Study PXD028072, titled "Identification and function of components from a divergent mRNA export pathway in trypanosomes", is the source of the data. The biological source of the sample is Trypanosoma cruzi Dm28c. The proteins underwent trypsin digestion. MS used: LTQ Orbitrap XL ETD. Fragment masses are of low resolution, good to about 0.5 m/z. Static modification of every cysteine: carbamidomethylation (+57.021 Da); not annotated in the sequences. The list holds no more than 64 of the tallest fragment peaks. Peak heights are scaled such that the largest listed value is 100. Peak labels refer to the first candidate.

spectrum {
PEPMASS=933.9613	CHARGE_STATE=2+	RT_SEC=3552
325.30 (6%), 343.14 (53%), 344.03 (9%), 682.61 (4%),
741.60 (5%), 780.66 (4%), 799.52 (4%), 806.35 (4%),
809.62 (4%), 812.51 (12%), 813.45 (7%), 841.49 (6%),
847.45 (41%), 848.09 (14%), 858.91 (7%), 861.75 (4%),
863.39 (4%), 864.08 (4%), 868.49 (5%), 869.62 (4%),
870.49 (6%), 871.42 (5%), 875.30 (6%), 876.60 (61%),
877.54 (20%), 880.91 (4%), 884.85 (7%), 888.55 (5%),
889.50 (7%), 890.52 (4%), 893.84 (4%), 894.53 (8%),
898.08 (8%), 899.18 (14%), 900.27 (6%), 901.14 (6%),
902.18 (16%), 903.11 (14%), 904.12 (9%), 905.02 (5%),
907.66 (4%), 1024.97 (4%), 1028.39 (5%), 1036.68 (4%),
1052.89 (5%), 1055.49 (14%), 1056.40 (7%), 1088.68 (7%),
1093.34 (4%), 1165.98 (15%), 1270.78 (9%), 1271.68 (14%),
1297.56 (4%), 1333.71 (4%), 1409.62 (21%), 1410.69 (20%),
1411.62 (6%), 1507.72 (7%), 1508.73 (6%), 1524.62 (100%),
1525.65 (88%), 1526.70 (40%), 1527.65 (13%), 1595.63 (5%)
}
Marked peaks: 343.14 -> y3; 812.51 -> y8; 1333.71 -> y12; 876.60 -> y15++; 1055.49 -> b8; 1409.62 -> b12; 1524.62 -> b13; 1507.72 -> b13-NH3; 813.45 -> y8 13C; 1056.40 -> b8 13C; 1410.69 -> b12 13C; 1508.73 -> b13-NH3 13C; 1525.65 -> b13 13C
Putative peptide: DRYVNMFEAGIIDPAR
Chance of being right: 99%
Next best: none
Elemental formula: C82H127N23O25S; Precursor error: -0.7 ppm; Matched intensity: 49%; Cleavages seen: 5 of 15; Measured neutral mass: 1865.908 Da